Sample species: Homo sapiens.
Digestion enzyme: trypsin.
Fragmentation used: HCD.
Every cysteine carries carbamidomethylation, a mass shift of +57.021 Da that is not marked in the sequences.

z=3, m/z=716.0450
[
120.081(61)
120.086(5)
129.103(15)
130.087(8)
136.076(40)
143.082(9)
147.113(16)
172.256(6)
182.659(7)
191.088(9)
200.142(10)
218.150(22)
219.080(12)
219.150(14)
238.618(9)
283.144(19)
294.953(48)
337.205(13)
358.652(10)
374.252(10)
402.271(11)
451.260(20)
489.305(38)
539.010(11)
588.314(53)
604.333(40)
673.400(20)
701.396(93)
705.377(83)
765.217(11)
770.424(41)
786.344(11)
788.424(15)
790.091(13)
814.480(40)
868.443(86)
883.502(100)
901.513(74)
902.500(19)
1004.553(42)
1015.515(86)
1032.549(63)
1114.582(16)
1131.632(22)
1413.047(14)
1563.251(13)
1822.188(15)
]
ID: IRSSSGILSMVFYTDSAIAK, probability 99%
Mass error: -0.4 ppm; Cleavages seen: 13 of 19; Taxon: Homo sapiens; Measured neutral mass: 2145.113 Da
Fragment ions: b9-H2O+ at 883.50; b7+ at 701.40; y9+ at 1015.52; y8+ at 868.44; y7+ at 705.38; b9+ at 901.51; b10+ at 1032.55; immonium F at 120.08; b6+ at 588.31; a10+ at 1004.55; y6+ at 604.33; b8+ at 814.48; immonium Y at 136.08; y5+ at 489.31; y2+ at 218.15; b11+ at 1131.63; a7+ at 673.40; b9++ at 451.26; y10+ at 1114.58; y1+ at 147.11; y1-H2O+ at 129.10; internal SM at 219.08; y4+ at 402.27; y2-H2O+ at 200.14; y1-NH3+ at 130.09